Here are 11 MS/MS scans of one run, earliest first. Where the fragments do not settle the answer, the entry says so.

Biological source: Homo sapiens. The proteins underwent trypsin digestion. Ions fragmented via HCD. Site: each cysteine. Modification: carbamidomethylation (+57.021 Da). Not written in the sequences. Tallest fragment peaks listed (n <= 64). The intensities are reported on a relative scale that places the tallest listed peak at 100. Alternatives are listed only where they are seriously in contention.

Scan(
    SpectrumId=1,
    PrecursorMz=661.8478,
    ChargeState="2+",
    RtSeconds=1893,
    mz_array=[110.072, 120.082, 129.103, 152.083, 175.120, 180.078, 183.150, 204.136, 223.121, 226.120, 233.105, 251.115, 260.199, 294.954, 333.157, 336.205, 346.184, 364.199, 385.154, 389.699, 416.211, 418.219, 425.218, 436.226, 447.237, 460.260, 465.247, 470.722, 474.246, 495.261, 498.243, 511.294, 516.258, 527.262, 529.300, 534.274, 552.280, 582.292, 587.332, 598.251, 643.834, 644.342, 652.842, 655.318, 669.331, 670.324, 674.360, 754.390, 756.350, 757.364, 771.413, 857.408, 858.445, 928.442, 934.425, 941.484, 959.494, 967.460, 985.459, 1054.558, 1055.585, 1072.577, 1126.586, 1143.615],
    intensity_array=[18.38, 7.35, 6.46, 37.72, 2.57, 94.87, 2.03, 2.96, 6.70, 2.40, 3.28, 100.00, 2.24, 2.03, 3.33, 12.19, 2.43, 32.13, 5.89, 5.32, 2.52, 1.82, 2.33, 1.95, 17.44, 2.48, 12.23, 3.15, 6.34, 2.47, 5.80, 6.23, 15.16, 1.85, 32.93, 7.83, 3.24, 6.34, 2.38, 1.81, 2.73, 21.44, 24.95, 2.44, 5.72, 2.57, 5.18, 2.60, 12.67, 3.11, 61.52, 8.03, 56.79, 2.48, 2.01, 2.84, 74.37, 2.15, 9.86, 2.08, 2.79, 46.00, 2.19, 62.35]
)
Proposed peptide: [Acetyl]-HALTSPSLGGQGR
P(correct): 0.99
PTMs: acetylation on the N-terminus
Identified fragments: 110.072 [immonium H]; 152.083 [a1]; 175.120 [y1]; 180.078 [b1]; 223.121 [a2]; 233.105 [b2-H2O]; 251.115 [b2]; 336.205 [a3]; 364.199 [b3]; 447.237 [b4-H2O]; 465.247 [b4]; 474.246 [y5]; 534.274 [b5-H2O]; 552.280 [b5]; 587.332 [y6]; 652.842 [precursor-H2O^2]; 674.360 [y7]; 754.390 [y8-NH3]; 771.413 [y8]; 858.445 [y9]; 941.484 [y10-H2O]; 959.494 [y10]; 1072.577 [y11]; 1126.586 [y12-NH3]; 1143.615 [y12]

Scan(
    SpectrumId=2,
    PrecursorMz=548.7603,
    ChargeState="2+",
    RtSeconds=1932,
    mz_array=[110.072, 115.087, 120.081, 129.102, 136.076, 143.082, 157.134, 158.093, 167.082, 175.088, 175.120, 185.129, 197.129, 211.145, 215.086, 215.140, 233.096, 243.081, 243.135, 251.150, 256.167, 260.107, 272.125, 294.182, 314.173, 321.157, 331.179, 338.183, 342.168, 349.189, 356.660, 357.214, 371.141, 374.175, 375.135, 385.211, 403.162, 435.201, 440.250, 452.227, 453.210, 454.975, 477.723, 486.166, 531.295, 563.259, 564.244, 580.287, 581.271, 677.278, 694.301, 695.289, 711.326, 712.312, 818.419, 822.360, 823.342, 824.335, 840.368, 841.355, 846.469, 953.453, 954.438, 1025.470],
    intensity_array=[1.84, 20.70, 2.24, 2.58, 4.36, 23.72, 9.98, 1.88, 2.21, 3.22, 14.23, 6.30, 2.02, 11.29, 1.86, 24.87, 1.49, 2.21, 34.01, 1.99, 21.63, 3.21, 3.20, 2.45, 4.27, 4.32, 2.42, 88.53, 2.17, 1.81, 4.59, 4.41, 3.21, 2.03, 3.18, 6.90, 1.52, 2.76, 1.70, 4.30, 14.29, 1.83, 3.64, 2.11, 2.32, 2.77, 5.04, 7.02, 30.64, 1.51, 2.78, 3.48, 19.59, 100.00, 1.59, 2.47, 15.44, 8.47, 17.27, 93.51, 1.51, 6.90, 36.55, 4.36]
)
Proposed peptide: AALEMQN[Deamidated]YR
P(correct): 0.90
Close rivals: AALEMQ[Deamidated]NYR (0.10)
The site of the modification is ambiguous.
PTMs: deamidation on N7
Identified fragments (top candidate): 115.087 [a2]; 136.076 [immonium Y]; 143.082 [b2]; 157.134 [AL-CO internal]; 158.093 [y1-NH3]; 175.120 [y1]; 185.129 [AL internal]; 215.140 [LE-CO internal]; 243.135 [LE internal]; 256.167 [b3]; 260.107 [MQ internal]; 314.173 [ALE internal]; 321.157 [y2-NH3]; 338.183 [y2]; 356.660 [y5^2]; 357.214 [a4]; 374.175 [LEM internal]; 375.135 [MQN[Deamidated] internal]; 385.211 [b4]; 435.201 [y3-H2O]; 453.210 [y3]; 477.723 [y7^2]; 563.259 [y4-H2O]; 564.244 [y4-NH3]; 581.271 [y4]; 695.289 [y5-NH3]; 712.312 [y5]; 823.342 [y6-H2O]; 824.335 [y6-NH3]; 841.355 [y6]; 954.438 [y7]; 1025.470 [y8]

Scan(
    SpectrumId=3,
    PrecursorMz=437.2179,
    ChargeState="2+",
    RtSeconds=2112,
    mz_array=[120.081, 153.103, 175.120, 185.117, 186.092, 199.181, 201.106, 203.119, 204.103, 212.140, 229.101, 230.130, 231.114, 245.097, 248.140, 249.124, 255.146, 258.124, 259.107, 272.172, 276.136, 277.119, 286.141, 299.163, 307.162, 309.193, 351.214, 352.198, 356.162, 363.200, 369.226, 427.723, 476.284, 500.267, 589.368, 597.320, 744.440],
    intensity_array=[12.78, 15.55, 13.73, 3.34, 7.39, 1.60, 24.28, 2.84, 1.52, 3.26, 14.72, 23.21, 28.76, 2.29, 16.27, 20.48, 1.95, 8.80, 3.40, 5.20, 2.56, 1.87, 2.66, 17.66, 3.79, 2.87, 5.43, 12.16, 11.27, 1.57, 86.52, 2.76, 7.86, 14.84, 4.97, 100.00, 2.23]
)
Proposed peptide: Q[Deamidated]FPMPPR
P(correct): 0.90
Close rivals: QFPMPPR picked at isotope +1 (0.05)
Deamidation and a 13C precursor both add about 1 Da.
PTMs: deamidation on Q1
Identified fragments (top candidate): 120.081 [immonium F]; 175.120 [y1]; 201.106 [PM-CO internal]; 229.101 [PM internal]; 249.124 [a2]; 255.146 [y2-NH3]; 259.107 [b2-H2O]; 272.172 [y2]; 277.119 [b2]; 299.163 [y5^2]; 351.214 [y3-H2O]; 352.198 [y3-NH3]; 356.162 [b3-H2O]; 369.226 [y3]; 500.267 [y4]; 597.320 [y5]

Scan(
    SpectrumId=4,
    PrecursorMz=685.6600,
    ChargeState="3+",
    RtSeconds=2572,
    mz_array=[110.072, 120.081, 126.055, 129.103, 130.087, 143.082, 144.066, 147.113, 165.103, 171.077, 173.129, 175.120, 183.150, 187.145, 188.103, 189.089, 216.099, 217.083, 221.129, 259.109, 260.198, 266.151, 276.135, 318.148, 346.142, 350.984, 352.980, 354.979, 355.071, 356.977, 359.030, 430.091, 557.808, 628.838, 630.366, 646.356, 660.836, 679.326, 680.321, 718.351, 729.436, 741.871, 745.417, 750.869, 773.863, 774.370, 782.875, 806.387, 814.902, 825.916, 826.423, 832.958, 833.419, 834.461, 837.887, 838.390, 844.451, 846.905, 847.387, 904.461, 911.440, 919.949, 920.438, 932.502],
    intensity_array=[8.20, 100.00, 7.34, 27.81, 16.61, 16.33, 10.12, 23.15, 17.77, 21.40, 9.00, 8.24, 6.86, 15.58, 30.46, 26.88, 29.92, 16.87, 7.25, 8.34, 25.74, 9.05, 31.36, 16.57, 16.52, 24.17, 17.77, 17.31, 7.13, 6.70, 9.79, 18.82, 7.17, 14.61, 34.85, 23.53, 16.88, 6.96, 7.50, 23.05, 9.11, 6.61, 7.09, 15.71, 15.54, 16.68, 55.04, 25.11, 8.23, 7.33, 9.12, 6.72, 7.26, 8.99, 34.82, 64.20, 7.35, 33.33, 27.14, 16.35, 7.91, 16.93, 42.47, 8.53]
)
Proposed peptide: NTFQEDGSGM[Oxidation]KDVPSWLK
P(correct): 0.99
PTMs: oxidation on M10
Identified fragments: 120.081 [immonium F]; 129.103 [y1-H2O]; 130.087 [y1-NH3]; 147.113 [y1]; 188.103 [a2]; 216.099 [b2]; 260.198 [y2]; 276.135 [FQ internal]; 346.142 [b3-NH3]; 628.838 [y12-CH4SO^2]; 630.366 [y5]; 660.836 [y12^2]; 718.351 [y13^2]; 729.436 [y6]; 750.869 [y14-CH4SO^2]; 773.863 [y14-H2O^2]; 774.370 [y14-NH3^2]; 782.875 [y14^2]; 814.902 [y15-CH4SO^2]; 838.390 [y15-NH3^2]; 846.905 [y15^2]; 911.440 [y16-H2O^2]; 920.438 [y16^2]

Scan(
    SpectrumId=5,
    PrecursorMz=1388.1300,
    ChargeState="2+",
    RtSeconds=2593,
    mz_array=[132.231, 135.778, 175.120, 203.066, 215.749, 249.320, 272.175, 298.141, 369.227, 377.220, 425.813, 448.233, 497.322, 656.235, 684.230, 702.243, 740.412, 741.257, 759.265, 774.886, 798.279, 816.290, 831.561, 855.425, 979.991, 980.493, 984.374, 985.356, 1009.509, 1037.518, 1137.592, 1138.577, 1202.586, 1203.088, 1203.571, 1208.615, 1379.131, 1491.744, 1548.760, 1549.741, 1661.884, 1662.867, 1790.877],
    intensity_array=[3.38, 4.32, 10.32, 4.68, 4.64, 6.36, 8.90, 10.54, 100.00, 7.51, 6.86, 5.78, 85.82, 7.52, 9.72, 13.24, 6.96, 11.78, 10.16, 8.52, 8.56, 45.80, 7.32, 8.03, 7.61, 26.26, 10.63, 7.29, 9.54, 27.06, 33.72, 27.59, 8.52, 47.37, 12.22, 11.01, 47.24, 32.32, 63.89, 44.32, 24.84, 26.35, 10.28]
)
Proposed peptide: QGSDEWGGPAELGPGEAGPGWQDKPPR
P(correct): 0.90
PTMs: none
Identified fragments: 175.120 [y1]; 203.066 [SD internal]; 272.175 [y2]; 298.141 [PAE internal]; 369.227 [y3]; 497.322 [y4]; 740.412 [y6]; 774.886 [y15^2]; 979.991 [y19^2]; 1137.592 [y10]; 1208.615 [y11]; 1379.131 [precursor-H2O^2]; 1491.744 [y14]; 1548.760 [y15]; 1790.877 [y17]

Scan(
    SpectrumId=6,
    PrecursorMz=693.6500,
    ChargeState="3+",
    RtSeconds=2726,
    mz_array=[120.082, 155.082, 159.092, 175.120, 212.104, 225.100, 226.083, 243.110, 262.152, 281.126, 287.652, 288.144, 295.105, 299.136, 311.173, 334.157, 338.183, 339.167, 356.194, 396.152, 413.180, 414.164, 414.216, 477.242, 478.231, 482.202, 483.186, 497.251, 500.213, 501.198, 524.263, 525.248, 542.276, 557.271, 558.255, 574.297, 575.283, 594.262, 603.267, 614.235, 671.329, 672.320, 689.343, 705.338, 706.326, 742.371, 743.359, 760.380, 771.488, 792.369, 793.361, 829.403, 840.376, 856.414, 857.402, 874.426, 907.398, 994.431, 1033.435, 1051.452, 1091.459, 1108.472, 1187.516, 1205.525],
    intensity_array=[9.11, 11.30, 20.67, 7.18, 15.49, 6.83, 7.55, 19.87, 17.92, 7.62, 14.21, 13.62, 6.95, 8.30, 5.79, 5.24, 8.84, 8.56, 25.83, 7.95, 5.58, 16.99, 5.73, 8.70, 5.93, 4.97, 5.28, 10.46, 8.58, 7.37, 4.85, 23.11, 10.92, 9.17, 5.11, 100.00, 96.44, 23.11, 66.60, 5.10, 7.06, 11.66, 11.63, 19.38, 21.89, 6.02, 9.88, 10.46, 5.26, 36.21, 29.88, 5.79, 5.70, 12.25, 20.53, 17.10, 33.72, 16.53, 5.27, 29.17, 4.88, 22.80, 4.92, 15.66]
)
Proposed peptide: QNLWFANPGGSN[Deamidated]SMPSQSR
P(correct): 0.80
Close rivals: QNLWFANPGGSNSMPSQ[Deamidated]SR (0.15)
The site of the modification is ambiguous.
Identified fragments (top candidate): 120.082 [immonium F]; 155.082 [PG internal]; 159.092 [immonium W]; 175.120 [y1]; 212.104 [NP internal]; 225.100 [b2-H2O]; 226.083 [b2-NH3]; 243.110 [b2]; 262.152 [y2]; 287.652 [y5^2]; 299.136 [PGGS internal]; 334.157 [WF internal]; 338.183 [b3-H2O]; 339.167 [b3-NH3]; 356.194 [b3]; 414.164 [PGGSN[Deamidated] internal]; 414.216 [NLW internal]; 477.242 [y4]; 501.198 [PGGSN[Deamidated]S internal]; 524.263 [b4-H2O]; 525.248 [b4-NH3]; 542.276 [b4]; 557.271 [y5-NH3]; 574.297 [y5]; 594.262 [y12-H2O^2]; 603.267 [y12^2]; 671.329 [b5-H2O]; 672.320 [b5-NH3]; 689.343 [b5]; 705.338 [y6]; 742.371 [b6-H2O]; 743.359 [b6-NH3]; 760.380 [b6]; 792.369 [y7]; 856.414 [b7-H2O]; 857.402 [b7-NH3]; 874.426 [b7]; 907.398 [y8]; 994.431 [y9]; 1033.435 [y10-H2O]; 1051.452 [y10]; 1108.472 [y11]; 1187.516 [y12-H2O]; 1205.525 [y12]

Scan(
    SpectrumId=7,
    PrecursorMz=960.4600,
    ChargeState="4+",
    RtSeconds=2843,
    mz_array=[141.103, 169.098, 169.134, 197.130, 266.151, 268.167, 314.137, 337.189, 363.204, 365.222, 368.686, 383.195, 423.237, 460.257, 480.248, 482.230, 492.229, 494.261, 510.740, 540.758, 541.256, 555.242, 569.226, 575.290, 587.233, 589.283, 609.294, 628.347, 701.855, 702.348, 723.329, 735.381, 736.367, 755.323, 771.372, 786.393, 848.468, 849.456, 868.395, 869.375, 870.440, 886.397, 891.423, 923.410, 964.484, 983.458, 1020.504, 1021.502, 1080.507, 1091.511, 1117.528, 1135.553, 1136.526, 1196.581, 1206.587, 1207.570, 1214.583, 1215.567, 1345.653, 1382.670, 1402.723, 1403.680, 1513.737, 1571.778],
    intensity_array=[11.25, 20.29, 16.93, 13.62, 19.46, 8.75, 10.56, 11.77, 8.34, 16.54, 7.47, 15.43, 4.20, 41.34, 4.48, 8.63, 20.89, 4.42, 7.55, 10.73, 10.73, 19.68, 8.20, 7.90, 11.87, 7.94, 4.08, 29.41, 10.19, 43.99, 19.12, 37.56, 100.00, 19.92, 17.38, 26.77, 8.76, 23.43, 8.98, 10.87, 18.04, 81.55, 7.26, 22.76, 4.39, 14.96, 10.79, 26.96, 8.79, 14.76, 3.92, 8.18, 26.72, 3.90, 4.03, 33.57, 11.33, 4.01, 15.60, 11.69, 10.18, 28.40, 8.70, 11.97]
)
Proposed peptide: DPPAVENYPPPPAPAPTDGSEPAPAPVADGDIPSQ[Deamidated]FTR
P(correct): 0.90
PTMs: deamidation on Q35
Identified fragments: 141.103 [PA-CO internal]; 169.098 [PA internal]; 169.134 [PV-CO internal]; 197.130 [PV internal]; 266.151 [PPA internal]; 268.167 [PAV internal]; 314.137 [PTD internal]; 337.189 [PAPA internal]; 363.204 [PPPA internal]; 365.222 [PPAV internal]; 368.686 [y6^2]; 383.195 [PVAD internal]; 423.237 [y3]; 460.257 [PPPPA internal]; 480.248 [b5]; 482.230 [PAPTD internal]; 494.261 [PPAVE internal]; 555.242 [PVADGD internal]; 587.233 [PTDGSE internal]; 609.294 [b6]; 702.348 [y13^2]; 723.329 [b7]; 736.367 [y6]; 786.393 [y15^2]; 849.456 [y7]; 868.395 [b8-H2O]; 869.375 [b8-NH3]; 870.440 [y17^2]; 886.397 [b8]; 964.484 [y8]; 983.458 [b9]; 1021.502 [y9]; 1080.507 [b10]; 1136.526 [y10]; 1207.570 [y11]; 1345.653 [b13]; 1403.680 [y13]; 1513.737 [b15]; 1571.778 [y15]

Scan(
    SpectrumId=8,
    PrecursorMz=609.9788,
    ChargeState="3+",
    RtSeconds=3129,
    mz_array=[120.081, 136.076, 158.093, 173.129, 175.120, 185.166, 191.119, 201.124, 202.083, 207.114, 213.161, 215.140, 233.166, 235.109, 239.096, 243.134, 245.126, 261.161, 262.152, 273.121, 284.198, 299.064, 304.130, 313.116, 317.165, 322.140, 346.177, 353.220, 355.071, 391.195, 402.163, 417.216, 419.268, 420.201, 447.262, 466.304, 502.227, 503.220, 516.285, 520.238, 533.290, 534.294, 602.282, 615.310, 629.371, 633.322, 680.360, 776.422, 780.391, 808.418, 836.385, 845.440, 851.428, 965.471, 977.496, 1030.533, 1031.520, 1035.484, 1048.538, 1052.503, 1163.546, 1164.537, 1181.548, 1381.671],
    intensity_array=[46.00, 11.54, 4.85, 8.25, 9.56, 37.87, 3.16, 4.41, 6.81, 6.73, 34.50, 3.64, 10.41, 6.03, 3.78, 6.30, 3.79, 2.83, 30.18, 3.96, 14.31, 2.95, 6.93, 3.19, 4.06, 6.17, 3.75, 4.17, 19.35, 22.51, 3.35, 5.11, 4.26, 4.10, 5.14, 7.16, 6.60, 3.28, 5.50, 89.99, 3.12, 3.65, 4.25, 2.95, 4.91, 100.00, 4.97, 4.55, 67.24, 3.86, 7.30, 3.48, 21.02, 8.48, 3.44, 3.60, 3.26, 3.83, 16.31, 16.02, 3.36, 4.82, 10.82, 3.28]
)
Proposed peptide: VLAYSIESNAFIEESR
P(correct): 0.99
PTMs: none
Identified fragments: 120.081 [immonium F]; 136.076 [immonium Y]; 158.093 [y1-NH3]; 173.129 [SI-CO internal]; 175.120 [y1]; 185.166 [a2]; 201.124 [SI internal]; 202.083 [SN internal]; 207.114 [AY-CO internal]; 213.161 [b2]; 215.140 [IE-CO internal]; 233.166 [FI-CO internal]; 235.109 [AY internal]; 243.134 [IE internal]; 245.126 [y2-NH3]; 261.161 [FI internal]; 262.152 [y2]; 273.121 [SNA internal]; 284.198 [b3]; 304.130 [AYS-H2O internal]; 317.165 [y5^2]; 322.140 [AYS internal]; 391.195 [y3]; 402.163 [ESNA internal]; 417.216 [y7-H2O^2]; 419.268 [a4]; 447.262 [b4]; 502.227 [y4-H2O]; 516.285 [b5-H2O]; 520.238 [y4]; 534.294 [b5]; 615.310 [y5-H2O]; 629.371 [b6-H2O]; 633.322 [y5]; 776.422 [b7]; 780.391 [y6]; 845.440 [b8-H2O]; 851.428 [y7]; 965.471 [y8]; 977.496 [b9]; 1030.533 [b10-H2O]; 1035.484 [y9-NH3]; 1048.538 [b10]; 1052.503 [y9]; 1163.546 [y10-H2O]; 1181.548 [y10]; 1381.671 [y12]

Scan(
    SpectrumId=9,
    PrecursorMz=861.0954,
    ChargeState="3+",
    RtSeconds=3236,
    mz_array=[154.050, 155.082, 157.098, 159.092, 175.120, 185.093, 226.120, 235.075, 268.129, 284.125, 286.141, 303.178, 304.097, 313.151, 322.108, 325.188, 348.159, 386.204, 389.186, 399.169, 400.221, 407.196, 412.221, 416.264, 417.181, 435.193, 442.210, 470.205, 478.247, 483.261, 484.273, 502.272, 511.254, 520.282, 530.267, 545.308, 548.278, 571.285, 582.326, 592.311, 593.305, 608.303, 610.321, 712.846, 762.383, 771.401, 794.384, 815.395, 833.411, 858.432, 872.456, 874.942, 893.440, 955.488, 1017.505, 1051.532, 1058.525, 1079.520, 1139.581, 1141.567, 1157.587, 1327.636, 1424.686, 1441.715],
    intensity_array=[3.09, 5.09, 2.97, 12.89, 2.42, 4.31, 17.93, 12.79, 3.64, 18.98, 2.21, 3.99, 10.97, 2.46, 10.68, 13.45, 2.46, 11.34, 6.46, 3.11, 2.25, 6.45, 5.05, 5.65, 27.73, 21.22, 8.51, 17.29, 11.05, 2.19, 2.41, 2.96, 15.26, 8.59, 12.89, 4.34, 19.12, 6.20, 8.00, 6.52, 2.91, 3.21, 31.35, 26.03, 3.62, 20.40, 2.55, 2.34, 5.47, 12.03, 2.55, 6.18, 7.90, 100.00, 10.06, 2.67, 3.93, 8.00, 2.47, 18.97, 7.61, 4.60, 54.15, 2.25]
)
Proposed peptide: SM[Oxidation]SLIPTSPQVPGEWPSPEELGAR
P(correct): 0.99
PTMs: oxidation on M2
Identified fragments: 155.082 [PG internal]; 157.098 [SP-CO internal]; 159.092 [immonium W]; 175.120 [y1]; 185.093 [SP internal]; 226.120 [PQ internal]; 235.075 [b2]; 268.129 [PTS-H2O internal]; 284.125 [PGE internal]; 286.141 [PTS internal]; 303.178 [y3]; 304.097 [b3-H2O]; 313.151 [SPQ internal]; 322.108 [b3]; 325.188 [PQV internal]; 348.159 [M[Oxidation]SL internal]; 386.204 [y7^2]; 407.196 [a4]; 412.221 [SPQV internal]; 416.264 [y4]; 417.181 [b4-H2O]; 435.193 [b4]; 470.205 [PGEW internal]; 478.247 [y9^2]; 511.254 [PTSPQ internal]; 520.282 [a5]; 530.267 [b5-H2O]; 545.308 [y5]; 548.278 [b5]; 571.285 [y10^2]; 608.303 [PQVPGE internal]; 610.321 [PTSPQV internal]; 712.846 [y13^2]; 762.383 [y14^2]; 771.401 [y7]; 815.395 [b8-H2O]; 833.411 [b8]; 858.432 [y8]; 874.942 [y16^2]; 955.488 [y9]; 1017.505 [y19^2]; 1058.525 [b10]; 1139.581 [b11-H2O]; 1141.567 [y10]; 1157.587 [b11]; 1327.636 [y12]; 1424.686 [y13]

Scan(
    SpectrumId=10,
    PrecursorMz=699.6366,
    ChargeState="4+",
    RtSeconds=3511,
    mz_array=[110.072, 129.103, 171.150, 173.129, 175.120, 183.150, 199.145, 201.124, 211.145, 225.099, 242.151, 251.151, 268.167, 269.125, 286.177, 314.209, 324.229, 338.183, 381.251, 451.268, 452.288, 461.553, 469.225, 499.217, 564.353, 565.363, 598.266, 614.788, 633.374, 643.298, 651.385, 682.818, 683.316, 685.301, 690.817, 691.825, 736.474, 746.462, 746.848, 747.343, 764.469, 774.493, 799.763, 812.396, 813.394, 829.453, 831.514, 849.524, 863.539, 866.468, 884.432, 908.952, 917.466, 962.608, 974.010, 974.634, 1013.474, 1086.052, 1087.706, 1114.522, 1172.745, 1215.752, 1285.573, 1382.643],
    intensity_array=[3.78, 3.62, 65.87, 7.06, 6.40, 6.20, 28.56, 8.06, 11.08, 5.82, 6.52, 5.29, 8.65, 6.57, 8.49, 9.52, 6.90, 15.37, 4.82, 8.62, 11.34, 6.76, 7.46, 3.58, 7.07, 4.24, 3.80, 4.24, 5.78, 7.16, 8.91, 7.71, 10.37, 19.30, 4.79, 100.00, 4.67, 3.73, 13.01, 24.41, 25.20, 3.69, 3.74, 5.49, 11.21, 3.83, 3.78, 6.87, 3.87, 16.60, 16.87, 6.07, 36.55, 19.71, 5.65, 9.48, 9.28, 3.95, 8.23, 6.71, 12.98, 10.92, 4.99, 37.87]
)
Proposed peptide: VVSLLLSHLPLLQPGNTEAKSEYMR
P(correct): 0.99
PTMs: none
Identified fragments: 110.072 [immonium H]; 171.150 [a2]; 173.129 [SL-CO internal]; 175.120 [y1]; 183.150 [LP-CO internal]; 199.145 [b2]; 201.124 [SL internal]; 211.145 [LP internal]; 225.099 [SH internal]; 242.151 [LQ internal]; 251.151 [HL internal]; 268.167 [b3-H2O]; 269.125 [PGN internal]; 286.177 [b3]; 314.209 [SLL internal]; 324.229 [LPL internal]; 338.183 [LSH internal]; 381.251 [b4-H2O]; 451.268 [LLSH internal]; 452.288 [PLLQ internal]; 461.553 [y12^3]; 469.225 [y3]; 499.217 [PGNTE internal]; 598.266 [y4]; 614.788 [y10^2]; 643.298 [y11^2]; 682.818 [y12-H2O^2]; 683.316 [y12-NH3^2]; 685.301 [y5]; 691.825 [y12^2]; 746.848 [y13-H2O^2]; 747.343 [y13-NH3^2]; 799.763 [y21^3]; 812.396 [y14^2]; 813.394 [y6]; 831.514 [b8-H2O]; 849.524 [b8]; 866.468 [y23^3]; 884.432 [y7]; 908.952 [y16-NH3^2]; 917.466 [y16^2]; 962.608 [b9]; 974.010 [y17^2]; 1013.474 [y8]; 1086.052 [y19^2]; 1114.522 [y9]; 1172.745 [b11]; 1382.643 [y12]

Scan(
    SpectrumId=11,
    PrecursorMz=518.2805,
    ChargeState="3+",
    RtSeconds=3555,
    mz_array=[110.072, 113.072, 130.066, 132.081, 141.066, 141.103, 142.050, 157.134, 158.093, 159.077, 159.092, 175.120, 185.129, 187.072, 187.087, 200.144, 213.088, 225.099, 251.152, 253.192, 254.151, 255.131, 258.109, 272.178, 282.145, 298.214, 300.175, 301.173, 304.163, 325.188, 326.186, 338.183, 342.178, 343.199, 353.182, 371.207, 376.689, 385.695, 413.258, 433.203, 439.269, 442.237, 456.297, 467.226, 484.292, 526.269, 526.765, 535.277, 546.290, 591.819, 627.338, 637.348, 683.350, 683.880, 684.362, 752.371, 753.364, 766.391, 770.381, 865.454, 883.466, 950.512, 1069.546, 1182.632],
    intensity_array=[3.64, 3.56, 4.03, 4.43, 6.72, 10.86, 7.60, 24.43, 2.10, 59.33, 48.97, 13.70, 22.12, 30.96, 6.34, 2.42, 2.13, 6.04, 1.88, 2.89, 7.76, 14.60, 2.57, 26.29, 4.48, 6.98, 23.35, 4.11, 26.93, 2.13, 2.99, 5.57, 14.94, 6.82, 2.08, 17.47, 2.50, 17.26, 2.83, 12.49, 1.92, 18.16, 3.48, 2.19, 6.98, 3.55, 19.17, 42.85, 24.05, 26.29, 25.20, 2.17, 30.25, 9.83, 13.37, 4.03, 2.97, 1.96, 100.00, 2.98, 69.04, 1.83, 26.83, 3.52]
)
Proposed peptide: N[Deamidated]ALALWLSHLEER
P(correct): 0.90
PTMs: deamidation on N1
Identified fragments: 110.072 [immonium H]; 157.134 [AL-CO internal]; 158.093 [y1-NH3]; 159.077 [a2]; 159.092 [immonium W]; 175.120 [y1]; 185.129 [AL internal]; 187.072 [b2]; 225.099 [SH internal]; 251.152 [HL internal]; 282.145 [b3-H2O]; 298.214 [LAL internal]; 304.163 [y2]; 338.183 [LSH internal]; 342.178 [y5^2]; 353.182 [b4-H2O]; 371.207 [ALW internal]; 376.689 [y6-H2O^2]; 385.695 [y6^2]; 413.258 [LWL internal]; 433.203 [y3]; 442.237 [y7^2]; 467.226 [SHLE internal]; 484.292 [LALW internal]; 526.269 [y8-H2O^2]; 526.765 [y8-NH3^2]; 535.277 [y8^2]; 546.290 [y4]; 591.819 [y9^2]; 627.338 [y10^2]; 683.350 [y5]; 683.880 [y11^2]; 752.371 [y6-H2O]; 770.381 [y6]; 865.454 [y7-H2O]; 883.466 [y7]; 1069.546 [y8]; 1182.632 [y9]